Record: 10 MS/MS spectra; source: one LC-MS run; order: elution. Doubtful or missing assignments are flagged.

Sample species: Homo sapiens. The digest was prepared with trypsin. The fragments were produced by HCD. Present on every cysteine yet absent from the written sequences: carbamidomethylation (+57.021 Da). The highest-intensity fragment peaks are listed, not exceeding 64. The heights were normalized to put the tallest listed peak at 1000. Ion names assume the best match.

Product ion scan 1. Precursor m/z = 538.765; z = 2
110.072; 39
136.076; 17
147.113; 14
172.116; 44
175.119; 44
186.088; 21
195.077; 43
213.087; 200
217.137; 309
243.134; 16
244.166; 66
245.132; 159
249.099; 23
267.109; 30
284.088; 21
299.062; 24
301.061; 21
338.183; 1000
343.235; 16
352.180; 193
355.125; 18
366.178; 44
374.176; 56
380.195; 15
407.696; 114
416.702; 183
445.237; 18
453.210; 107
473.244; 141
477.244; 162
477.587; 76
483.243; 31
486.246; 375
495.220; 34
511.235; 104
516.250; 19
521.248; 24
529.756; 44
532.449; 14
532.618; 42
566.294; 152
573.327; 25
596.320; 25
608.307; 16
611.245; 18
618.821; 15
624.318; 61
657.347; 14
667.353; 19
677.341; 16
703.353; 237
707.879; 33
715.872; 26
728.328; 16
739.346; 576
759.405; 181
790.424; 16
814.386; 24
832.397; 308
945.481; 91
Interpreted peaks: y1 +R at 175.12 | y2 +Y at 338.18 | y3 +D at 453.21 | y4 +I at 566.29 | y5 +H at 703.35 | y5++ at 352.18 | y6 +Q[+0.9840] at 832.40 | y6++ at 416.70 | y7 +L at 945.48 | y7++ at 473.24 | b2 +ML at 245.13 | b3 +Q[+0.9840] at 374.18 | b4 +H at 511.24 | b5 +I at 624.32 | b6 +D at 739.35 | y6-H2O at 814.39 | y6-H2O++ at 407.70 | a2 at 217.14 | a4 at 483.24 | a5 at 596.32 | parent-H2O++ at 529.76 | internal LQ[+0.9840] at 243.13 | internal Q[+0.9840]H at 267.11 | internal HID at 366.18 | internal LQ[+0.9840]H at 380.20 | internal Q[+0.9840]HID at 495.22 | imm. H at 110.07 | imm. Y at 136.08
Potential peptides:
1. MLQ[+0.9840]HIDYR	firm, 99%

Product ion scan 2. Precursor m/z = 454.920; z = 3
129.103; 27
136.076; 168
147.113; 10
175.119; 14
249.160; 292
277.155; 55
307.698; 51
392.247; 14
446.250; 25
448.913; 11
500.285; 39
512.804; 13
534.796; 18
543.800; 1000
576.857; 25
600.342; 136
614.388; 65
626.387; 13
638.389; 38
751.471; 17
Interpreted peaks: y1 +R at 175.12 | y6++ at 392.25 | y8++ +SQ[+0.9840] at 500.29 | y9++ +S at 543.80 | y10++ +I at 600.34 | b2 +YI at 277.16 | y9-H2O++ at 534.80 | a2 at 249.16 | parent-H2O+++ at 448.91 | imm. Y at 136.08
Potential peptides:
1. YISSQ[+0.9840]IERPIR	firm, 99%

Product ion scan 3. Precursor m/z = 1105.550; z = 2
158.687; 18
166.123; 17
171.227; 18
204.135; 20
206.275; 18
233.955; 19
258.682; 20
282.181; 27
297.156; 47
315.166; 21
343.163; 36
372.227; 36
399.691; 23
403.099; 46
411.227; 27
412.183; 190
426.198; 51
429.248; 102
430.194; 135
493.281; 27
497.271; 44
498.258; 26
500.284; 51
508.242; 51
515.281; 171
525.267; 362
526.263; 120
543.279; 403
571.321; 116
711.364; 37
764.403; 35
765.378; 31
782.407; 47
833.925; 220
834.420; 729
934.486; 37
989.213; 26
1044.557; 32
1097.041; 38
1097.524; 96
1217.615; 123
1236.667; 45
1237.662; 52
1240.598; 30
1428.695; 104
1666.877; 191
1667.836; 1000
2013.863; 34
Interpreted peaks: y2 +GK at 204.14 | y4 +PA at 372.23 | y5 +G at 429.25 | y6 +A at 500.28 | y7 +A at 571.32 | y15 at 1428.70 | y18 +PAA at 1667.84 | y18++ at 834.42 | y20++ +SI at 934.49 | b3 +VEN at 343.16 | b4 +S at 430.19 | b5 +I at 543.28 | b7 +PA at 711.36 | b8 +A at 782.41 | y11-H2O++ at 498.26 | b4-H2O at 412.18 | b5-H2O at 525.27 | b8-H2O at 764.40 | b8-NH3 at 765.38 | a3 at 315.17 | a5 at 515.28 | parent-NH3++ at 1097.04 | internal IPA at 282.18 | internal PAAG at 297.16 | internal PAAGE at 426.20
Potential peptides:
1. VENSIPAAGETQN[+0.9840]VEVAAGPAGK	tentative, 50%
2. VENSIPAAGETQ[+0.9840]NVEVAAGPAGK	speculative, 35%

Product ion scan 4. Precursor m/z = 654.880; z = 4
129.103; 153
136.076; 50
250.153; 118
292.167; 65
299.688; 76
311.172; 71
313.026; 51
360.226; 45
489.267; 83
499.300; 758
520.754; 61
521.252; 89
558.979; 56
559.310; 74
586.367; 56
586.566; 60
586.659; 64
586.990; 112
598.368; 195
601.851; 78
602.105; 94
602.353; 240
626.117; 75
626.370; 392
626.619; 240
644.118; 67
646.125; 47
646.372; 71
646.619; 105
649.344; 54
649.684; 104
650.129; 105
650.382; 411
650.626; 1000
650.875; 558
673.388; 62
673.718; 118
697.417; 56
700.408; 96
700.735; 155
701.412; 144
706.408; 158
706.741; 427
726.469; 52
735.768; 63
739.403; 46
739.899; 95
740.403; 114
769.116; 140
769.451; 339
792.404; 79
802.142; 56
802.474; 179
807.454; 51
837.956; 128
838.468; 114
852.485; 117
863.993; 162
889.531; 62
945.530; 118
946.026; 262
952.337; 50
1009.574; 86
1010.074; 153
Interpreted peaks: y4 at 499.30 | y4++ at 250.15 | y5 +V at 598.37 | y5++ at 299.69 | y6 +K at 726.47 | y7 +Y at 889.53 | y16+++ at 697.42 | y18+++ +TN at 769.12 | y19+++ +V at 802.14 | y20++++ +P at 626.12 | b3 +NPV at 311.17 | b13++ at 807.45 | b14++ +I at 863.99 | b15++ +Y at 945.53 | b16++ +K at 1009.57 | b16+++ at 673.39 | b17+++ +V at 706.41 | parent-H2O++++ at 650.13 | parent-NH3++++ at 650.38 | imm. Y at 136.08 | y20++++ isotope at 626.37 | y20++++ 2nd isotope at 626.62 | b16+++ isotope at 673.72 | b17+++ isotope at 706.74 | y18+++ isotope at 769.45 | y19+++ isotope at 802.47 | b15++ isotope at 946.03 | b16++ isotope at 1010.07
Potential peptides:
1. NPVTNKKHYRLYVIYKVPQVR via the M+1 peak	good, 90%

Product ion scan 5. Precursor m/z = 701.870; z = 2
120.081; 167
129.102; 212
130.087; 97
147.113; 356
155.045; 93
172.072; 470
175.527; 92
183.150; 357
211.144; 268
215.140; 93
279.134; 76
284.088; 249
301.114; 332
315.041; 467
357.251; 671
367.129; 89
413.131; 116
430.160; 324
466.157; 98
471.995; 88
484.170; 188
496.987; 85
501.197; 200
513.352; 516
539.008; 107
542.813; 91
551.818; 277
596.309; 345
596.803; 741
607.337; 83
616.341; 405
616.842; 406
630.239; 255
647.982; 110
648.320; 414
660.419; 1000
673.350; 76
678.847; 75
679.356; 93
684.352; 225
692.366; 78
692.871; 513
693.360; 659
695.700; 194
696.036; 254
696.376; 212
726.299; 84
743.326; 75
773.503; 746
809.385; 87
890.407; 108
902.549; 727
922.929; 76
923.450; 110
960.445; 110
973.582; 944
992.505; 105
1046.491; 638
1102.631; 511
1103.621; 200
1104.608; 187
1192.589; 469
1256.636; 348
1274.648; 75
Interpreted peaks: y1 +K at 147.11 | y3 +PL at 357.25 | y4 +R at 513.35 | y5 +F at 660.42 | y6 +I at 773.50 | y7 +Q[+0.9840] at 902.55 | y8 +A at 973.58 | y9 +E at 1102.63 | y9++ at 551.82 | y10++ +E at 616.34 | y11++ +N at 673.35 | b2 +GN at 172.07 | b3 +E at 301.11 | b4 +E at 430.16 | b5 +A at 501.20 | b6 +Q[+0.9840] at 630.24 | b7 +I at 743.33 | b8 +F at 890.41 | b9 +R at 1046.49 | b11 +PL at 1256.64 | y1-H2O at 129.10 | y1-NH3 at 130.09 | y9-H2O++ at 542.81 | y10-H2O++ at 607.34 | b2-NH3 at 155.05 | b3-NH3 at 284.09 | b4-NH3 at 413.13 | b5-NH3 at 484.17 | b7-NH3 at 726.30 | parent-H2O++ at 692.87 | parent-NH3++ at 693.36 | internal PL-CO at 183.15 | internal PL at 211.14 | imm. F at 120.08 | y10++ isotope at 616.84
Potential peptides:
1. GNEEAQ[+0.9840]IFRPLK	firm, 99%

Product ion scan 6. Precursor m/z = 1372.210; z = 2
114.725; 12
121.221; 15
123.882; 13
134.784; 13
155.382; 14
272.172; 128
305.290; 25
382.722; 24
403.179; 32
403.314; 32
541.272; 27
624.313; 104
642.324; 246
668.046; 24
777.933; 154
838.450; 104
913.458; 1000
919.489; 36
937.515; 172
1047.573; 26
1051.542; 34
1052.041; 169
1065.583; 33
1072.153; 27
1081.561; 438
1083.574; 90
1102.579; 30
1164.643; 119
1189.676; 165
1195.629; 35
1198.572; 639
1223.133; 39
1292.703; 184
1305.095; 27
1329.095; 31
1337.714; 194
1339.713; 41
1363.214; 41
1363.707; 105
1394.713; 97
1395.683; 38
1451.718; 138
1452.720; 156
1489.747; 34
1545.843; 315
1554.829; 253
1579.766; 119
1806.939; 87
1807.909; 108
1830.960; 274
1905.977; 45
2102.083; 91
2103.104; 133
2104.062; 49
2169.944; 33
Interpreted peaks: y2 +PR at 272.17 | y8 at 913.46 | y11 +PGM at 1198.57 | y13 +PV at 1394.71 | y14 +G at 1451.72 | y15 +Q at 1579.77 | y19 at 1905.98 | y21 +PV at 2102.08 | y21++ at 1051.54 | y26++ at 1223.13 | b7 at 541.27 | b8 +T at 642.32 | b10 +PV at 838.45 | b11 +V at 937.52 | b13 +GA at 1065.58 | b14 +V at 1164.64 | b15 +Q at 1292.70 | b18 +GPV at 1545.84 | b21 +PGM at 1830.96 | b8-H2O at 624.31 | b13-H2O at 1047.57 | parent-H2O++ at 1363.21 | parent-NH3++ at 1363.71 | y14 isotope at 1452.72
Potential peptides:
1. AVQGGGATPVVGAVQGPVPGMPPM[+15.9949]TQAPR	good, 90%

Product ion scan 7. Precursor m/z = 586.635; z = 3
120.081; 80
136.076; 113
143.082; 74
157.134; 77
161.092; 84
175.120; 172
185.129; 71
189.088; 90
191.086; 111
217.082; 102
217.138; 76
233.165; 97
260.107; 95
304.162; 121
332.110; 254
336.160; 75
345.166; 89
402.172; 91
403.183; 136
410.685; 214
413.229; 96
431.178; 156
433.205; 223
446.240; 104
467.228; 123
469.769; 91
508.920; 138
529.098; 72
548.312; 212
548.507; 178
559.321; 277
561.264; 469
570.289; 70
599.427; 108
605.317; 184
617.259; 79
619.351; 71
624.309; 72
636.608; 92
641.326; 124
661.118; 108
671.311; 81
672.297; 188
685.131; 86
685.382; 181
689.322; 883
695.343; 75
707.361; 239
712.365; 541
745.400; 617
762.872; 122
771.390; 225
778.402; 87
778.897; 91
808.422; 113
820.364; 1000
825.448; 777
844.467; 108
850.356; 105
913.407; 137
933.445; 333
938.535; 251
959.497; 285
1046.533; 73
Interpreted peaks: y1 +R at 175.12 | y2 +E at 304.16 | y3 +E at 433.21 | y4 +Q at 561.26 | y5 +Q at 689.32 | y5++ at 345.17 | y6 +M at 820.36 | y6++ at 410.69 | y7 +L at 933.45 | y7++ at 467.23 | y8 +L at 1046.53 | b2 +LA at 185.13 | b5 +QQ[+0.9840]Q at 570.29 | b6 +A at 641.33 | b7 +A at 712.37 | b8 +L at 825.45 | b9 +L at 938.54 | y5-H2O at 671.31 | y5-NH3 at 672.30 | y5-H2O++ at 336.16 | y6-NH3++ at 402.17 | b7-NH3 at 695.34 | b8-NH3 at 808.42 | a2 at 157.13 | internal AA at 143.08 | internal MQ at 260.11
Potential peptides:
1. LAQQ[+0.9840]QAALLMQQEER	tentative, 40%
2. LAQ[+0.9840]QQAALLMQQEER	speculative, 30%
3. LAQQQ[+0.9840]AALLMQQEER	speculative, 30%

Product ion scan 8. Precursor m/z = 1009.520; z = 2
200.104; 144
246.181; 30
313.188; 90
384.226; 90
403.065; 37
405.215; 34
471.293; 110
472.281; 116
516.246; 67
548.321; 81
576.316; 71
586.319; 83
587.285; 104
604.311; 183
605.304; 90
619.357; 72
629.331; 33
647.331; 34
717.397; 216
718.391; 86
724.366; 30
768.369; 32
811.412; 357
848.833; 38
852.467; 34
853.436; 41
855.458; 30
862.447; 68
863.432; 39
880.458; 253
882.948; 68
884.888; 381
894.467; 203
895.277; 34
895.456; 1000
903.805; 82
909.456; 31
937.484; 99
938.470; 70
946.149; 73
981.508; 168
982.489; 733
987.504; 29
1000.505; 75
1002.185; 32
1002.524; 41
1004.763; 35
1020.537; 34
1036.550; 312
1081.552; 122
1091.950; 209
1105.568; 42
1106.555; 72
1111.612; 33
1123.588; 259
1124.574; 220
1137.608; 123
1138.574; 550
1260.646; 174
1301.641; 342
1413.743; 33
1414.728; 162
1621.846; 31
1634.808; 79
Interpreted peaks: y2 +VK at 246.18 | y4 +PQ[+0.9840] at 472.28 | y5 +N at 586.32 | y8 +PPD at 895.46 | y9 +S at 982.49 | y10 +V at 1081.55 | y11 +G at 1138.57 | y12 +Y at 1301.64 | y13 +L at 1414.73 | y15 +GY at 1634.81 | y16++ +A at 853.44 | b2 +AQ at 200.10 | b3 +I at 313.19 | b4 +A at 384.23 | b6 +GY at 604.31 | b7 +L at 717.40 | b8 +Y at 880.46 | b9 +G at 937.48 | b10 +V at 1036.55 | b11 +S at 1123.59 | b6-NH3 at 587.29 | b8-H2O at 862.45 | b8-NH3 at 863.43 | b11-H2O at 1105.57 | b11-NH3 at 1106.56 | a6 at 576.32 | a8 at 852.47 | parent-H2O++ at 1000.51 | internal IAGY at 405.22
Potential peptides:
1. AQIAGYLYGVSPPDNPQ[+0.9840]VK	fair, 65%
2. AQIAGYLYGVSPPDN[+0.9840]PQVK	speculative, 35%

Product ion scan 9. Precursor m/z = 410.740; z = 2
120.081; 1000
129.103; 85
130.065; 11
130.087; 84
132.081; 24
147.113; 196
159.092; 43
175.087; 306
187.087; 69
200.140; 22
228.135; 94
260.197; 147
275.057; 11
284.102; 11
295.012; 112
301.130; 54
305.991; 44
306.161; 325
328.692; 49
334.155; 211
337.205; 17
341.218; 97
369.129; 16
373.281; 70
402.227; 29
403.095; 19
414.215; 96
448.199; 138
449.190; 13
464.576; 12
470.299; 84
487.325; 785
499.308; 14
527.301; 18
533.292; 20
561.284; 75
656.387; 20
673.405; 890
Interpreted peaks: y1 +K at 147.11 | y2 +I at 260.20 | y3 +L at 373.28 | y4 +N at 487.33 | y5 +W at 673.41 | y5++ at 337.21 | b2 +FW at 334.16 | b3 +N at 448.20 | b4 +L at 561.28 | y1-H2O at 129.10 | y1-NH3 at 130.09 | y4-NH3 at 470.30 | y5-NH3++ at 328.69 | a2 at 306.16 | a4 at 533.29 | parent-NH3++ at 402.23 | internal NL-CO at 200.14 | internal NL at 228.14 | internal WN at 301.13 | internal NLI at 341.22 | internal WNL at 414.22 | internal WNLI at 527.30 | imm. F at 120.08 | imm. W at 159.09
Potential peptides:
1. FWNLIK	firm, 98%

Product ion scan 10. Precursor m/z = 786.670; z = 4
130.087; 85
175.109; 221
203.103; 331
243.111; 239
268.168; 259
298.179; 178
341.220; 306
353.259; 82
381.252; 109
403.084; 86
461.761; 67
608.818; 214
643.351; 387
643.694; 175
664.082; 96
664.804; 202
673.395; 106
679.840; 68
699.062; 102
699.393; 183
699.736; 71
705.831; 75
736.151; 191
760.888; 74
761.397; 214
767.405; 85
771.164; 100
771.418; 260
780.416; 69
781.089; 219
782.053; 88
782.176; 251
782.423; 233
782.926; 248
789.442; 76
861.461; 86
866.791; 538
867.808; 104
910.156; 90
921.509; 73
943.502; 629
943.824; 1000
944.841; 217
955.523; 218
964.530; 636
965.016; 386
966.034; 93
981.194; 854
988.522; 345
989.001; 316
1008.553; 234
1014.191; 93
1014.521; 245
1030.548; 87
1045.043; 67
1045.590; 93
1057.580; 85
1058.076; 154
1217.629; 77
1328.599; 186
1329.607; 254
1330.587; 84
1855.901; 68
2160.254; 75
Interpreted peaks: y16++ at 964.53 | y16+++ at 643.35 | y17++ +W at 1057.58 | y21+++ at 866.79 | y23+++ +TE at 943.50 | y24+++ +I at 981.19 | y24++++ at 736.15 | b2 +TT at 203.10 | b9 at 1030.55 | b10++ +W at 608.82 | y1-NH3 at 130.09 | y16-H2O++ at 955.52 | b3-H2O at 298.18 | a2 at 175.11 | parent-H2O++++ at 782.18 | parent-NH3++++ at 782.42 | internal VQL at 341.22 | y17++ isotope at 1058.08
Potential peptides:
1. TTITEPHHIWPTLTDEEWIKVEVQLK	tentative, 60%